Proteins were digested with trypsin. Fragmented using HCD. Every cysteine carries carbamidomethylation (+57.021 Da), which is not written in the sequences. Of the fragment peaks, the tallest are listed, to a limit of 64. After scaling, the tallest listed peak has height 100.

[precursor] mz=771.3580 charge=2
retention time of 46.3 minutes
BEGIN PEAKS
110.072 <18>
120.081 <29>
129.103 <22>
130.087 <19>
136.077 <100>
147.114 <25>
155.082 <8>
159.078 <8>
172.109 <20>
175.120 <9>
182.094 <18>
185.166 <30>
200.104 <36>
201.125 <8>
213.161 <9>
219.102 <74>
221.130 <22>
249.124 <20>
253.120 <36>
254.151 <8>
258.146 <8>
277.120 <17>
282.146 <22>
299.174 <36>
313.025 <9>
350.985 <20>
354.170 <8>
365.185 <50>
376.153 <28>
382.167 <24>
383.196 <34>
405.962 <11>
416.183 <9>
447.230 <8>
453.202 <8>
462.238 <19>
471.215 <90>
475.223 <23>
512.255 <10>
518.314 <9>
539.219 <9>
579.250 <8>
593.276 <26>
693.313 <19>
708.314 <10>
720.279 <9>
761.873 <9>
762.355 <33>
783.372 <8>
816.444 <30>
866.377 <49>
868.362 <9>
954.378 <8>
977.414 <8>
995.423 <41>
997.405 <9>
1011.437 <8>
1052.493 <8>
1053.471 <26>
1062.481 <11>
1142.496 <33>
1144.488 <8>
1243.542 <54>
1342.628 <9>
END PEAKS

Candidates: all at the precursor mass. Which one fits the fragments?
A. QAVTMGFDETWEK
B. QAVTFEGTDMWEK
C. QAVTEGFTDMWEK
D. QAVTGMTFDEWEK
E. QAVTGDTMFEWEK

The answer is QAVTFEGTDMWEK, option B.

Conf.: 99%
Assigned peaks: 120.08 -> immonium F | 129.10 -> y1-H2O | 130.09 -> y1-NH3 | 147.11 -> y1 | 172.11 -> a2 | 182.09 -> b2-H2O | 200.10 -> b2 | 258.15 -> y2-H2O | 282.15 -> b3-NH3 | 299.17 -> b3 | 383.20 -> b4-NH3 | 462.24 -> y3 | 593.28 -> y4 | 708.31 -> y5 | 762.36 -> parent-H2O^2 | 866.38 -> y7 | 977.41 -> y8-H2O | 995.42 -> y8 | 1142.50 -> y9 | 1243.54 -> y10